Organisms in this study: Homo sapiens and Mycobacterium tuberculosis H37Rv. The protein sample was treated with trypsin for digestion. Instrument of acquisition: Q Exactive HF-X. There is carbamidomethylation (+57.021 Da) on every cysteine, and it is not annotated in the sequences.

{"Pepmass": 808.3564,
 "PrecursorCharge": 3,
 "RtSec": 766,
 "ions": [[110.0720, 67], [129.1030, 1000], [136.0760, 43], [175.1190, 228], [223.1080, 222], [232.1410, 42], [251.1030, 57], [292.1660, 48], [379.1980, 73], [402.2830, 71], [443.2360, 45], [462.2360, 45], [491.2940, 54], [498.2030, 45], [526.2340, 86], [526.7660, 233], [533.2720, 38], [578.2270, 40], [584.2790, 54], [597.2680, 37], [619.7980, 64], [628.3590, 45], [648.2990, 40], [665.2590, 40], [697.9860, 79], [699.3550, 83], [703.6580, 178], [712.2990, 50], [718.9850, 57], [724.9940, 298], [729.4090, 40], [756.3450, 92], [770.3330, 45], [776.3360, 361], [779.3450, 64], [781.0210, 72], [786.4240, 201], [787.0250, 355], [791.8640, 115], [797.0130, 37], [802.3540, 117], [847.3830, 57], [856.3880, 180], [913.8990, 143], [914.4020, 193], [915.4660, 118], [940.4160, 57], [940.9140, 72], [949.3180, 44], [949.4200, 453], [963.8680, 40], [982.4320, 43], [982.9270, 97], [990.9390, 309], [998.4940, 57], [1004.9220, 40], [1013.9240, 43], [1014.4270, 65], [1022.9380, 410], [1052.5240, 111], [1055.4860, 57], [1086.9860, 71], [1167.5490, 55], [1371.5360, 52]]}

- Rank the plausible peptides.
  SYKM[+15.9949]ADEAGSEADHEGTHSTKR
Match probability: 99%

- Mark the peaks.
  949.4200	y18^2
1022.9380	y19^2
787.0250	parent-64^3
990.9390	y19-64^2
724.9940	y20^3
526.7660	y9^2
175.1190	y1
223.1080	a2
786.4240	y7
914.4020	y17^2+i
856.3880	y16^2
913.8990	y17^2
915.4660	y8
802.3540	parent-18^3
791.8640	y15^2
1052.5240	y9
756.3450	y14^2
526.2340	b4
379.1980	b3
940.9140	y18-17^2
1086.9860	y20^2
110.0720	immonium H
1014.4270	y19-17^2
619.7980	y11^2
779.3450	y21^3
940.4160	y18-18^2
251.1030	b2
847.3830	y16-18^2
1167.5490	y10
491.2940	y4
584.2790	y10^2
1371.5360	b13
712.2990	b6
292.1660	internal-YK
462.2360	b4-64
628.3590	y5
136.0760	immonium Y
1013.9240	y19-18^2
648.2990	b6-64
533.2720	b5-64
597.2680	b5